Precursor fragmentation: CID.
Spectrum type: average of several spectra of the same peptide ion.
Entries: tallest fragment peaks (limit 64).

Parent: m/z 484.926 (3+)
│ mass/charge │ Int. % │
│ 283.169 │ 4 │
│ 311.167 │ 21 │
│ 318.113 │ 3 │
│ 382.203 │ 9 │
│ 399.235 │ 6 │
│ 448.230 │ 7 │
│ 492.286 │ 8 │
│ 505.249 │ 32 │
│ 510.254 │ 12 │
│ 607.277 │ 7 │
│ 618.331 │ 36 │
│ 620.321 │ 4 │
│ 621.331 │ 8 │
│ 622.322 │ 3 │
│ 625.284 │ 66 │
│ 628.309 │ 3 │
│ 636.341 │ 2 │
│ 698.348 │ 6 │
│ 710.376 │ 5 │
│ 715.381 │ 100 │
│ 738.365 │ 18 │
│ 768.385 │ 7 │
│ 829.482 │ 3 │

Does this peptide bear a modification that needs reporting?
Yes, the peptide is modified: carbamidomethylation on C13.

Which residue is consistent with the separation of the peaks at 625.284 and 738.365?
The peaks are 113.081 apart, matching leucine or isoleucine (L/I) with residue mass 113.084.

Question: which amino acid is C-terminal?
Arginine, i.e. R.

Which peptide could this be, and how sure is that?
  PGGVAQDLPLGLC[Carbamidomethyl]R (confidence 99%)

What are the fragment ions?
ion	m/z
y3	448.23
y4	505.25
y5	618.33
y6	715.38
y11 2+	621.33
b4	311.17
b5	382.20
b6	510.25
b7	625.28
b8	738.37
y6-NH3	698.35
b7-H2O	607.28
a4	283.17
a8	710.38

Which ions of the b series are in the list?
b4, b5, b6, b7 and b8.

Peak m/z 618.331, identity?
The ion y5 gives the peak at m/z 618.331; it corresponds to the last 5 residues (LGLCR), charge 1+.

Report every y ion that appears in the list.
y3, y4, y5, y6 and y11.